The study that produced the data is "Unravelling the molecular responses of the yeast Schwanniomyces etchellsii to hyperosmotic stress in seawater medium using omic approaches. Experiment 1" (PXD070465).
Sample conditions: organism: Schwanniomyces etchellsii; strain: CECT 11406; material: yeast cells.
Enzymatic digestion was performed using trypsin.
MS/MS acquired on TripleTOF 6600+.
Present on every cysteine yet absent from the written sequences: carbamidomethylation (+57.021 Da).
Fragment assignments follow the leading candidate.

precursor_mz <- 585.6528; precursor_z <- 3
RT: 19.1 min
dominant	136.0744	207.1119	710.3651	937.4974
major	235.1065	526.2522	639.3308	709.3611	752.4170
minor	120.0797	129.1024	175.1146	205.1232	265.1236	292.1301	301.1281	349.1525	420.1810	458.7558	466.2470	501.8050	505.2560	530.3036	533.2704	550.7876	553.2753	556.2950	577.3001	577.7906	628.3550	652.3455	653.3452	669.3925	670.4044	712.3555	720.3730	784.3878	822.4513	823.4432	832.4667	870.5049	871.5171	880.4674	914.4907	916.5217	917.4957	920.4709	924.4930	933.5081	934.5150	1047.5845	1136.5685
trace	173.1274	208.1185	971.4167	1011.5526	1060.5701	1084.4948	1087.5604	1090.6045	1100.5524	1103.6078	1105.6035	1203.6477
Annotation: 136.0744 [imm. Y]; 466.2470 [y3]; 553.2753 [y4]; 652.3455 [y5]; 669.3925 [b6]; 709.3611 [y6]; 822.4513 [y7]; 832.4667 [b7]; 933.5081 [b8]; 1103.6078 [b10]
Peptide: IKDQAIYTIGVSQYR
Estimated confidence: 99%
Chemical formula: C79H127N21O24
Precursor error: +0.2 ppm
Explained intensity: 23%
Cleavages seen: 7 of 14